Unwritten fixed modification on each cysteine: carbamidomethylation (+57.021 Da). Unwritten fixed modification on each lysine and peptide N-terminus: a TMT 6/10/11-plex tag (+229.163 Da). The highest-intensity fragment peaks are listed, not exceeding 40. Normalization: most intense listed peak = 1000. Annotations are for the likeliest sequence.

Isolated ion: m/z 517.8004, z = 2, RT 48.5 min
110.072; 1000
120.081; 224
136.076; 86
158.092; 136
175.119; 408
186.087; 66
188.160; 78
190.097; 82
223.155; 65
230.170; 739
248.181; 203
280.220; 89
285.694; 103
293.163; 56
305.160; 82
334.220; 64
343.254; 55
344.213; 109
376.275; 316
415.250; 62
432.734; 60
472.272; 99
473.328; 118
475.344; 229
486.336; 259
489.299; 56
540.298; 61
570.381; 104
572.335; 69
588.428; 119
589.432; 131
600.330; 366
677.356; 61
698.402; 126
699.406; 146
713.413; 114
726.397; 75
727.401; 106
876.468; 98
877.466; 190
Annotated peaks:
- y1, 175.119
- b1, 344.213
- b2, 415.250
- b3, 472.272
- b4, 600.330
- b5, 713.413
- y1-NH3, 158.092
- y2-NH3, 305.160
- a4, 572.335
- immonium F, 120.081
- tag ion, 230.170
Rank 1: NAGQIFR
Conf.: 0.99
Close rivals: none
Precursor mass error: -0.9 ppm; Bond coverage: 6 of 6; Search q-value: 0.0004; Observed mass: 1033.586 Da; Order not shown by the fragments: none

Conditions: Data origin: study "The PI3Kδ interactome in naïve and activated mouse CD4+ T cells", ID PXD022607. The origin of the sample is Mus musculus. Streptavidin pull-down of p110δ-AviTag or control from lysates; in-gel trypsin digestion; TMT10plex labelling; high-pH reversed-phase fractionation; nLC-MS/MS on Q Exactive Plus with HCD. Sample details: material: CD4+ T cell blasts; extract: streptavidin affinity purification; mixed: p110δ-AviTag vs control pull-down, unstimulated vs TCR-stimulated. Proteins were cut into peptides with trypsin. Instrument: Q Exactive Plus (fragmentation by HCD).